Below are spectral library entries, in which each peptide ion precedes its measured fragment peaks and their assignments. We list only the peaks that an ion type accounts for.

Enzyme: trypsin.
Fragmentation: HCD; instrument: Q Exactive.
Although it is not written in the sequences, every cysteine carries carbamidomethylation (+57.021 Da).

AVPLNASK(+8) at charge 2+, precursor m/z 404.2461
137.117 / 34% = y(1)-H2O+; 143.118 / 100% = a(2)+; 155.128 / 14% = y(1)+; 171.113 / 22% = b(2)+; 242.160 / 12% = y(2)+; 313.196 / 6% = y(3)+; 319.192 / 77% = y(6)++; 325.188 / 15% = internal PLN
396.225 / 8% = internal PLNA; 427.240 / 26% = y(4)+; 540.326 / 27% = y(5)+; 637.377 / 48% = y(6)+
Assignment confidence: confident

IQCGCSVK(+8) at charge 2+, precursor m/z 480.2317
101.071 / 32% = imm. Q; 137.117 / 100% = y(1)-H2O+; 155.128 / 47% = y(1)+; 225.124 / 21% = b(2)-NH3+; 242.150 / 23% = b(2)+; 341.227 / 8% = y(3)+; 414.683 / 29% = y(7)-H2O++; 558.278 / 28% = y(5)+
718.311 / 61% = y(6)+; 829.342 / 19% = y(7)-NH3+; 846.365 / 19% = y(7)+
Assignment confidence: confident

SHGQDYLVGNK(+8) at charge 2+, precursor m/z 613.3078
101.072 / 15% = imm. Q; 110.072 / 36% = imm. H; 129.103 / 13% = internal VG-CO; 136.076 / 24% = imm. Y; 137.117 / 86% = y(1)-H2O+; 155.128 / 32% = y(1)+; 157.097 / 4% = internal VG; 167.093 / 12% = internal HG-CO
195.089 / 13% = internal HG; 197.104 / 24% = a(2)+; 225.099 / 100% = b(2)+; 244.092 / 4% = internal QD; 252.142 / 6% = y(2)-NH3+; 269.169 / 14% = y(2)+; 282.120 / 12% = b(3)+; 309.163 / 6% = y(3)-NH3+
326.192 / 35% = y(3)+; 425.259 / 17% = y(4)+; 538.346 / 6% = y(5)+; 569.792 / 16% = y(10)++; 688.267 / 11% = b(6)+; 701.409 / 5% = y(6)+; 801.352 / 21% = b(7)+; 900.422 / 12% = b(8)+
1001.508 / 37% = y(9)+
Assignment confidence: confident